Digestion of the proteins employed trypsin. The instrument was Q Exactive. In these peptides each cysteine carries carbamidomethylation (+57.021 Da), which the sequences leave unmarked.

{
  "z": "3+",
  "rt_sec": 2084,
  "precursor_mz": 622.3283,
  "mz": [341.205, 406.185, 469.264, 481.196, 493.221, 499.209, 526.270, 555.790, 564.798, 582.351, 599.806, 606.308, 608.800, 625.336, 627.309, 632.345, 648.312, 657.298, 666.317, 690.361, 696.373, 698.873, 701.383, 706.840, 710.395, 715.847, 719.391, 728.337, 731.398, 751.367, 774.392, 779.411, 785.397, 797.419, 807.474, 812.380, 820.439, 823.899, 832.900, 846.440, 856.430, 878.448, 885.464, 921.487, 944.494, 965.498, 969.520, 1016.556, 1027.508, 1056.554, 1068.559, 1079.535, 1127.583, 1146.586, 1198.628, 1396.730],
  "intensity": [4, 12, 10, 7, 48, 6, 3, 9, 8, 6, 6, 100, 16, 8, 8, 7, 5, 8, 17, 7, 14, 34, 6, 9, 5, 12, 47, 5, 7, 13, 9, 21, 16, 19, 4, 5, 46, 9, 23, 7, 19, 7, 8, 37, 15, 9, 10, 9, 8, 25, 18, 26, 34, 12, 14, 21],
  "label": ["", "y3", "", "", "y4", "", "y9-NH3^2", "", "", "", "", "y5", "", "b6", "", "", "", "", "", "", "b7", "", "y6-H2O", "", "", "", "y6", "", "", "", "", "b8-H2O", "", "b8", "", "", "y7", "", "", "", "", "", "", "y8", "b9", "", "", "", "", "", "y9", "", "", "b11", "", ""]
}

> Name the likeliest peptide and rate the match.
  GIKPDNATFTTIISCAR (99%)
Probable second peptide in the scan: IINEPTAASLAYGFDRK, charge 3, m/z 622.67; its peaks: y6 = 785.397 | y8 = 969.520 | y9 = 1056.554 | y11 = 1198.628 | y13 = 1396.730